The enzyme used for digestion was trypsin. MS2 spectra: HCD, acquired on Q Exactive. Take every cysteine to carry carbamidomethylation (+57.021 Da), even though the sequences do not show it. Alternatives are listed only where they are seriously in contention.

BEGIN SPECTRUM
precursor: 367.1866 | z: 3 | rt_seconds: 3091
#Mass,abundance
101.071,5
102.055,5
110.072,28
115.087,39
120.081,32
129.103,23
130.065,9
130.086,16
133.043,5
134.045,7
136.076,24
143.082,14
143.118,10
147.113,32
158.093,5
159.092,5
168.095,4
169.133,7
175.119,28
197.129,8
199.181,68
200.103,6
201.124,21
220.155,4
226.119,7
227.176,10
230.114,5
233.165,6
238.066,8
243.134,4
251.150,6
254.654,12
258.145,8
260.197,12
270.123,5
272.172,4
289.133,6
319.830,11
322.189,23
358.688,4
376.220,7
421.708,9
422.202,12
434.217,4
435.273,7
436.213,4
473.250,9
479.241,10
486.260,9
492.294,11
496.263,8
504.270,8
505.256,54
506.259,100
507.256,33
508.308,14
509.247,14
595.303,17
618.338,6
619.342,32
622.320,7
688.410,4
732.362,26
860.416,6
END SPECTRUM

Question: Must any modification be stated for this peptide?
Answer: No, none to report.

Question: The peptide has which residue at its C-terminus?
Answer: Arginine, written R.

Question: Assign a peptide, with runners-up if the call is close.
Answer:
- AAPQHCLFR (prob. 0.99)

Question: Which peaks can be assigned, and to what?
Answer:
y1 175.12
y2 322.19
y3 435.27
y4 595.30
y5 732.36
y6 860.42
y7^2+ 479.24
y7^3+ 319.83
b2 143.08
b5 505.26
y1-NH3 158.09
y6-NH3^2+ 422.20
a2 115.09
int(APQH) 434.22
immonium Q 101.07
immonium H 110.07
immonium F 120.08
immonium C(cam) 133.04